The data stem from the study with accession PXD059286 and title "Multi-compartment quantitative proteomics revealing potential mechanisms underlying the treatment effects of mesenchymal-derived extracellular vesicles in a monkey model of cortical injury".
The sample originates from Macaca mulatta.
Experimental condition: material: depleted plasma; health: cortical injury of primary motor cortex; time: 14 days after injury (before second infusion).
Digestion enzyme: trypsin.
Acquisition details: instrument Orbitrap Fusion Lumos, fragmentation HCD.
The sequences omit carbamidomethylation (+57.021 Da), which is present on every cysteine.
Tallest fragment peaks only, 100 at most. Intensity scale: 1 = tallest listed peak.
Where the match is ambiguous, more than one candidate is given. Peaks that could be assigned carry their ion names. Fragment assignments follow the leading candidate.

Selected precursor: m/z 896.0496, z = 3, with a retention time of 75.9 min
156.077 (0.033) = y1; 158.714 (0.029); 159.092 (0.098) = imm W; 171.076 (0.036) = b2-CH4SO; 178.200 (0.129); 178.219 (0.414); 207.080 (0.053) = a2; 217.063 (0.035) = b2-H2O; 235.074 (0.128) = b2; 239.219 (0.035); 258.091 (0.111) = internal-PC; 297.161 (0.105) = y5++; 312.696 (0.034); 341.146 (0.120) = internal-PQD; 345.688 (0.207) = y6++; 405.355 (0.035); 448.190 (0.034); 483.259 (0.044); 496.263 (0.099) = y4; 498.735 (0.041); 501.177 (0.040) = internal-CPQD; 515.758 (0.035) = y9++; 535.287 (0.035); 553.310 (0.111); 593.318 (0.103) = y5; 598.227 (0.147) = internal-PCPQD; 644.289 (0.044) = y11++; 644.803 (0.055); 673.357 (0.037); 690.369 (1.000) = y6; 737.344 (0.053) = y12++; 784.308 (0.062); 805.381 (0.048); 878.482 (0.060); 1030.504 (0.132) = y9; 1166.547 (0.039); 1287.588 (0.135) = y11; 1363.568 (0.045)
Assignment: M(+15.99)STGMDSLASTDWPCPQDPPPSRH
Match confidence: 85%
Modified residues: oxidation on M1 | Chemical formula: C111H168N32O40S3 | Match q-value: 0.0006 | Protein: Complement C3 (LOC714514, A0A5F7ZKP5) | Taxon: Macaca mulatta